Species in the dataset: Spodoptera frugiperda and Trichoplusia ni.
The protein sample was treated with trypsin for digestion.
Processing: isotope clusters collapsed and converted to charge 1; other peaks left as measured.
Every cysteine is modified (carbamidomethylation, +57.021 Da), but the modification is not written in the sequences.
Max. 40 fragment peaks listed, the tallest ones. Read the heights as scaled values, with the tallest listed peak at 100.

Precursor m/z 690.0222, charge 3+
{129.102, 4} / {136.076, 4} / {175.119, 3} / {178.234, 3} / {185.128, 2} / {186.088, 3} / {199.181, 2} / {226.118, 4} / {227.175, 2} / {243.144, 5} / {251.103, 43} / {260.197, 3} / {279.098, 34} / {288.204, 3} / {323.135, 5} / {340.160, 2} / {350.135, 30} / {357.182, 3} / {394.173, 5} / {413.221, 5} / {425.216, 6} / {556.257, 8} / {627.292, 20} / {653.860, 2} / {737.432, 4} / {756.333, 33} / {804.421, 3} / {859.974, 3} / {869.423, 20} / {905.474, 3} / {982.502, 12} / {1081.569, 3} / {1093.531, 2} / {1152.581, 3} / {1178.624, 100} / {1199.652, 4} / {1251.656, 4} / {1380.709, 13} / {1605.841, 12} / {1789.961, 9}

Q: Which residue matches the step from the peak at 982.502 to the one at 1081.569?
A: Peak-to-peak difference 99.067; matches valine (V), residue mass 99.068.

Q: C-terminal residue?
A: That is arginine (R).

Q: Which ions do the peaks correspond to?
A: [(136.076, "imm(Y)"), (175.119, "y1"), (185.128, "internal AI"), (186.088, "internal AN"), (199.181, "internal LI-CO"), (227.175, "internal LI"), (243.144, "internal NK"), (251.103, "a2"), (279.098, "b2"), (350.135, "b3"), (425.216, "y3"), (556.257, "y4"), (627.292, "y5"), (653.860, "y11²⁺"), (756.333, "y6"), (859.974, "y15²⁺"), (869.423, "y7"), (982.502, "y8"), (1081.569, "y9"), (1178.624, "y10"), (1199.652, "b11"), (1605.841, "y14"), (1789.961, "y16")]

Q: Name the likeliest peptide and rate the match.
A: DYAIANNKPVLIEAMSYR [99%]

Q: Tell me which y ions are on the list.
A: y1, y3, y4, y5, y6, y7, y8, y9, y10, y11, y14, y15 and y16.

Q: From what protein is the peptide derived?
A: 2-oxoisovalerate dehydrogenase subunit alpha (LOC113500278, A0A7E5W834, Trichoplusia ni), residues 309 to 326.